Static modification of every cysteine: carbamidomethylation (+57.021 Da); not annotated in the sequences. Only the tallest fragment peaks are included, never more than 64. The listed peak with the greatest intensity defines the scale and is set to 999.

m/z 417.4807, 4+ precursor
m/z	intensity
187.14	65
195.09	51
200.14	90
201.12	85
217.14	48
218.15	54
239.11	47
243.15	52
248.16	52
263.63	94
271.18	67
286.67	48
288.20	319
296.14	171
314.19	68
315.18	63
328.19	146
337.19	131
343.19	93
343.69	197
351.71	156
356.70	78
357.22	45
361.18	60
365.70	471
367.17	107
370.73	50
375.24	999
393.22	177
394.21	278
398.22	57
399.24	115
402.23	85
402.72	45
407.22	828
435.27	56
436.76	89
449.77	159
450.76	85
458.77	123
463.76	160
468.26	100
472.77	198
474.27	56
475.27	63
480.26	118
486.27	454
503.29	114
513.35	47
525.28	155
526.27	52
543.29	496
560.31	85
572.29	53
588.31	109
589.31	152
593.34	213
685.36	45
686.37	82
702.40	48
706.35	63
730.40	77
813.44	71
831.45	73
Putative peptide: TGHALLHTLYGQSLR
Match probability: 99%
Close rivals: none close
PTMs: none; Molecular formula: C74H119N23O21; Theoretical neutral mass: 1665.8951 Da; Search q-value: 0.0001; Source protein: Succinate dehydrogenase [ubiquinone] flavoprotein subunit, mitochondrial (CTHT_0057970, G0SCP6); Location: 197-211; Species: Chaetomium thermophilum; Neutral mass: 1665.894 Da
Matched peaks:
195.09,internal-GH
201.12,internal-SL
239.11,internal-HT
243.15,y4-H2O++
271.18,y2-NH3
288.20,y2
296.14,b3
356.70,b7-H2O++
357.22,y3-H2O
365.70,b7++
367.17,b4
375.24,y3
407.22,b8-H2O++
435.27,internal-HALL
463.76,b9-H2O++
472.77,b9++
480.26,b5
486.27,y4-NH3
503.29,y4
543.29,y5-NH3
560.31,y5
593.34,b6
702.40,a7
706.35,y6-NH3
730.40,b7
813.44,b8-H2O
831.45,b8
Further peaks fit a co-eluting peptide: FPNIADR (2+), giving y3 361.18, y4 474.27, y5 588.31, y6 685.36

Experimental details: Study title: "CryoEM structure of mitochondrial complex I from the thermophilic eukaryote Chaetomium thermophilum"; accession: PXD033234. Taxon: Thermochaetoides thermophila. Conditions of this sample: material: purified mitochondrial complex I. Proteins were cut into peptides with trypsin. The spectra come from Orbitrap Fusion Lumos, and fragmentation was by HCD.